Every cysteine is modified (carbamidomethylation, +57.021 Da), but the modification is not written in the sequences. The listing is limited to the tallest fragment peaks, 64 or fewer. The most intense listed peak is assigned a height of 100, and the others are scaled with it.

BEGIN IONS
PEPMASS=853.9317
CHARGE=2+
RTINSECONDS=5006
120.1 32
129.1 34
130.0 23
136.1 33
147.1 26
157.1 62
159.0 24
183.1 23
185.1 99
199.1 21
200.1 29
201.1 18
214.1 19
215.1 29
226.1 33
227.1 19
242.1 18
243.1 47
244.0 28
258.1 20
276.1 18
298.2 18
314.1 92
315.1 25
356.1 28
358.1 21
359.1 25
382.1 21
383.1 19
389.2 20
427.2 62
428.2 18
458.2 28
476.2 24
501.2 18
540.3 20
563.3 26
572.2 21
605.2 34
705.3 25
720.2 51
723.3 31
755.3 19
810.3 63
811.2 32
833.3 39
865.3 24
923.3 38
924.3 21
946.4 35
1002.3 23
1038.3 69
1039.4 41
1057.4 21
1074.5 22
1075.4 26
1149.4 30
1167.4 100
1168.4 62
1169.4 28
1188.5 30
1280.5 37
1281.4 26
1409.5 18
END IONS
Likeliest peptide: ALELLEDLSCSSLEK
How sure: 0.99
Other contenders: n/a
Elemental formula: C72H123N17O28S
Monoisotopic mass: 1705.8444 Da
Error: +2.6 ppm
Matched intensity: 54%
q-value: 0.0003
Taxon: Exaiptasia diaphana
Neutral mass: 1705.849 Da
Order taken from the database: A1-L2
Explained peaks:
129.1: y1-H2O
147.1: y1
157.1: a2
185.1: b2
258.1: y2-H2O
276.1: y2
314.1: b3
389.2: y3
427.2: b4
428.2: b4 isotope
458.2: y4-H2O
476.2: y4
540.3: b5
563.3: y5
705.3: y6-H2O
723.3: y6
810.3: y7
811.2: y7 isotope
923.3: y8
924.3: y8 isotope
1038.3: y9
1039.4: y9 isotope
1149.4: y10-H2O
1167.4: y10
1168.4: y10 isotope
1280.5: y11
1281.4: y11 isotope

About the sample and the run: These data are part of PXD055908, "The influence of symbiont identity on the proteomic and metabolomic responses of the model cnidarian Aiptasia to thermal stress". The sample originates from Exaiptasia diaphana. Conditions of this sample: material: host tissue fraction (symbionts removed). Proteolytic enzyme: trypsin. The measurements used Orbitrap Fusion Lumos as the mass spectrometer and HCD for fragmentation. Fragment tolerance: 0.5 m/z.